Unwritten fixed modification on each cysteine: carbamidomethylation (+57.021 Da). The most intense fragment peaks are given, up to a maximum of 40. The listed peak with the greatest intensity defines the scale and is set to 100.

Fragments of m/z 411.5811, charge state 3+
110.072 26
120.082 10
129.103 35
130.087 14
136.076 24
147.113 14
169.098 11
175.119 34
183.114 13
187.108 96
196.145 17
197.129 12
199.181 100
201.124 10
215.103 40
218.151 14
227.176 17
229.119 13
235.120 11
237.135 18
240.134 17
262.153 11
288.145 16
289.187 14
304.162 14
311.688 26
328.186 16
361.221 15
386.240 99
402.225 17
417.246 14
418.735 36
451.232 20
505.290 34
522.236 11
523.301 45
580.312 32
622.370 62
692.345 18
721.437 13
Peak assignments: {"y_1 +K": 147.113, "y_2 +A": 218.151, "y_3 +A": 289.187, "y_4 +P": 386.240, "y_5 +H": 523.301, "y_5^2": 262.153, "y_6 +V": 622.370, "y_6^2": 311.688, "y_7 +V": 721.437, "y_7^2": 361.221, "y_8^2 +D": 418.735, "y_1-18": 129.103, "y_1-17": 130.087, "y_2-17": 201.124, "internal PAA": 240.134, "internal LDV": 328.186, "internal DVVH": 451.232, "immonium H": 110.072}
Peptide: (ac)-KLLDVVHPAAK (0.85)
Modifications: acetylation on the N-terminus
Error: -6.0 ppm
Taxon: Homo sapiens

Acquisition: This sample is of Homo sapiens origin. Fragmented by HCD.